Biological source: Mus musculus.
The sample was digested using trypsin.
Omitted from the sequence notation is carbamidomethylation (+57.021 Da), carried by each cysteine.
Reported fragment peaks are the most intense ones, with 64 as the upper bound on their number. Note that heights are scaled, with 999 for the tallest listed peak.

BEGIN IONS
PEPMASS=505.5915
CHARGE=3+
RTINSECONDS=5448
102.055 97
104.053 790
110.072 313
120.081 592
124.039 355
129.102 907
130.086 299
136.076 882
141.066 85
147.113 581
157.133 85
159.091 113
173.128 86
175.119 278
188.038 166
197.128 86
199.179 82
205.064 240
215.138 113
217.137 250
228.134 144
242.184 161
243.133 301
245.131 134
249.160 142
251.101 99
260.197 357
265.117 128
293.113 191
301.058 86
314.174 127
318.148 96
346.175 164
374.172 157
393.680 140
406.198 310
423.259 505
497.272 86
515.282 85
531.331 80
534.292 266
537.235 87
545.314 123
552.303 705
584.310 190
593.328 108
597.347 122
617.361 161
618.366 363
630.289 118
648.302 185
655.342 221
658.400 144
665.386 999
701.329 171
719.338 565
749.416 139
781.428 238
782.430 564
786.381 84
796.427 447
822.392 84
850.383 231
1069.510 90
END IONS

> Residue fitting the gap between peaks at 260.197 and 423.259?
Peak-to-peak difference 163.062; matches tyrosine (Y), residue mass 163.063.

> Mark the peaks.
102.055 E immonium
104.053 M immonium
129.102 y1-H2O
130.086 y1-NH3
136.076 Y immonium
141.066 b2-CH4SO
147.113 y1
205.064 b2
215.138 internal LE-CO
217.137 internal ML-CO
242.184 y2-H2O
243.133 internal LE
245.131 internal ML
260.197 y2
265.117 internal EY-CO
293.113 internal EY
318.148 b3
374.172 internal MLE
406.198 internal LEY
423.259 y3
497.272 b5-CH4SO
534.292 y4-H2O
537.235 internal MLEY
552.303 y4
630.289 b6-H2O
648.302 b6
655.342 b7-CH4SO
665.386 y5
701.329 b7-H2O
719.338 b7
786.381 b8-CH4SO
796.427 y6
850.383 b8

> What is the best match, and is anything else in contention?
1. GM[+15.9949]LKDSAMLEYLK	99%

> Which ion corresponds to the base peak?
The annotation at m/z 665.386 is y5, which stands for the last 5 residues (LEYLK), charge 1+.

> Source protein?
Ezrin (Ezr, P26040), residues 181 to 193.

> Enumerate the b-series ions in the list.
b2, b3, b6, b7 and b8.